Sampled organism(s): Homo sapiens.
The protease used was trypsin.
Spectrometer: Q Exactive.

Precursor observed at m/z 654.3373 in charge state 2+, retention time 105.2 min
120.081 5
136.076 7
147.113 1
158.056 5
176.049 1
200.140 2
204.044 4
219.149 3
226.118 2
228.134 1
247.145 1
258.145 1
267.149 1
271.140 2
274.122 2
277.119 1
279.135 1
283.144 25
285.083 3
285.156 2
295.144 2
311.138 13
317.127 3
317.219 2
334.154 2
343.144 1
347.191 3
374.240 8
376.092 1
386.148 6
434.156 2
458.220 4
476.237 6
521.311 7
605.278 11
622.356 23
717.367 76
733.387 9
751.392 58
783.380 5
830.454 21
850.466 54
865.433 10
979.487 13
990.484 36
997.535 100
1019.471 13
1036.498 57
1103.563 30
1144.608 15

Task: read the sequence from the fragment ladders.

At charge 2+, a precursor m/z of 654.3373 gives a neutral mass of 1306.660 Da.

The y ions, taken from the C-terminus, build up from water plus a proton (19.018):
y1 147.113: +128.095 = K
y3 317.219: +170.106 = a gap (could be A + V, or G + L/I, in either order)
y4 374.240: +57.021 = G
y5 521.311: +147.071 = F
y6 622.356: +101.045 = T
y7 751.392: +129.036 = E
y8 850.466: +99.074 = V
y9 997.535: +147.069 = F
y10 1144.608: +147.073 = F
Delta (MH+ - last y): 163.06 = Y

From these steps alone: YFFVETFG<gap 170.106>K.

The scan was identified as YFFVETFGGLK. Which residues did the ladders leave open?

170.106: GL, 170.106 by calculation
Its calculated mass is 1306.660 Da, and the precursor gives 1306.660.

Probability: 0.99
Marked peaks:
- 120.081: immonium F
- 136.076: immonium Y
- 147.113: y1
- 219.149: int. FV-CO
- 228.134: int. GGL
- 247.145: int. FV
- 267.149: int. FF-CO
- 283.144: a2
- 295.144: int. FF
- 311.138: b2
- 317.219: y3
- 374.240: y4
- 521.311: y5
- 622.356: y6
- 733.387: y7-H2O
- 751.392: y7
- 850.466: y8
- 997.535: y9
- 1144.608: y10